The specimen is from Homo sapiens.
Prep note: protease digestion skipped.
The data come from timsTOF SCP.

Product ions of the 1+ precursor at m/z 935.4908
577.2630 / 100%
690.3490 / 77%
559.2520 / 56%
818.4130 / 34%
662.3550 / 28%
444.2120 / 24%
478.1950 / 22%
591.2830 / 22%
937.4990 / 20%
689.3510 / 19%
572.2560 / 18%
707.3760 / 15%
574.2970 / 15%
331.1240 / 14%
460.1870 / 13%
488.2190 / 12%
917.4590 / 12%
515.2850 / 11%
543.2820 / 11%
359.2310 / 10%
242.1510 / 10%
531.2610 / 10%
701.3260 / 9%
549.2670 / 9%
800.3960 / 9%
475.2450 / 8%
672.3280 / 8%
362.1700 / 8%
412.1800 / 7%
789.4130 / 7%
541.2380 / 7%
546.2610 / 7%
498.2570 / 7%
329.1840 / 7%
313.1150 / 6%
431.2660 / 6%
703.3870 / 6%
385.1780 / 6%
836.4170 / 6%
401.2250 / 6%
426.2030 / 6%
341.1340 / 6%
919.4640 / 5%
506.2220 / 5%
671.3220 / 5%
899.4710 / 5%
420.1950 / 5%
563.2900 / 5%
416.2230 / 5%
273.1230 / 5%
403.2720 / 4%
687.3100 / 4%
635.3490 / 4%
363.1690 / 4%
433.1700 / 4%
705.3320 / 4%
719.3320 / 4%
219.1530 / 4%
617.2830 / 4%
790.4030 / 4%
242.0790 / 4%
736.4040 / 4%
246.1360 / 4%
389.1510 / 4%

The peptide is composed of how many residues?
9 amino acid residues.

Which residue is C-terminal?
Valine [V].

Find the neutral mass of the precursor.
With 1.00728 as the proton mass, (m/z − 1.00728) × 1 = 934.484 Da.

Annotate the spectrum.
{"359.2310": "y3", "689.3510": "y7", "362.1700": "b3", "506.2220": "b5", "577.2630": "b6", "690.3490": "b7", "818.4130": "b8", "671.3220": "y7-H2O", "488.2190": "b5-H2O", "559.2520": "b6-H2O", "672.3280": "b7-H2O", "800.3960": "b8-H2O", "219.1530": "a2", "549.2670": "a6", "662.3550": "a7", "790.4030": "a8", "917.4590": "precursor-H2O", "242.1510": "internal IQ", "329.1840": "internal GSAI", "331.1240": "internal DGSA"}

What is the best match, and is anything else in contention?
- FVDGSAIQV, probability 99%

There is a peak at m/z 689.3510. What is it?
Ion y7 is the peak at m/z 689.3510: the last 7 residues (DGSAIQV), charge 1+.